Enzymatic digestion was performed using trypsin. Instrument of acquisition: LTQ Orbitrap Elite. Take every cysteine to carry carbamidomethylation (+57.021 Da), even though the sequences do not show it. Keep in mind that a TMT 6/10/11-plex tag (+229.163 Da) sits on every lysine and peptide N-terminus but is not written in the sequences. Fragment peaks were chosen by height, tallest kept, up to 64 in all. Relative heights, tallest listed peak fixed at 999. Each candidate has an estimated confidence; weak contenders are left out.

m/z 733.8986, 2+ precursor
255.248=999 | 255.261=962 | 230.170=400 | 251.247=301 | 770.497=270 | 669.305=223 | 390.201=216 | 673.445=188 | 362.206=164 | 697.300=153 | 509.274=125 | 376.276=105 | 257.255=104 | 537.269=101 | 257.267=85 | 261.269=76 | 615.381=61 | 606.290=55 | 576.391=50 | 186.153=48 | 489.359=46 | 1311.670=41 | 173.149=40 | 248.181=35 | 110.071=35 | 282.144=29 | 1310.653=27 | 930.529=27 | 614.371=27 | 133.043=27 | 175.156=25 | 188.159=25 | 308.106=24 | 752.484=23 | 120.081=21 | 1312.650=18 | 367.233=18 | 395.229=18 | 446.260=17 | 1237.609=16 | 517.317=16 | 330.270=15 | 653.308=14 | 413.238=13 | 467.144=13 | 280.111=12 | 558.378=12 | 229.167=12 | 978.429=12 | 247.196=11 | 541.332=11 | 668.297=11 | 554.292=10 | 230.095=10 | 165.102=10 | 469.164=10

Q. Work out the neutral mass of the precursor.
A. In daltons, 1465.783, from (m/z − 1.00728) × 2.

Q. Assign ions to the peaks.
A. y1 = 376.276, y2 = 489.359, y3 = 576.391, y4 = 673.445, y5 = 770.497, y6 = 930.529, b1 = 390.201, b2 = 537.269, b3 = 697.300, b6 = 978.429, y3-H2O = 558.378, y5-H2O = 752.484, a1 = 362.206, a2 = 509.274, a3 = 669.305, internal PPS = 282.144, internal PPSL = 395.229, imm F = 120.081, imm C(cam) = 133.043, tag ion = 230.170

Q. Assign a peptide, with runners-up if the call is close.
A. CFCPPSLK
How sure: very high, 99%

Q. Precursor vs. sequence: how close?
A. The calculated value is m/z 733.8986, and the resulting error is -0.1 ppm.

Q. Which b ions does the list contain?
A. b1, b2, b3 and b6.

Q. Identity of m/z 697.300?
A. m/z 697.300 is b3: the first 3 residues (CFC), charge 1+.

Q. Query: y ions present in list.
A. y1, y2, y3, y4, y5 and y6.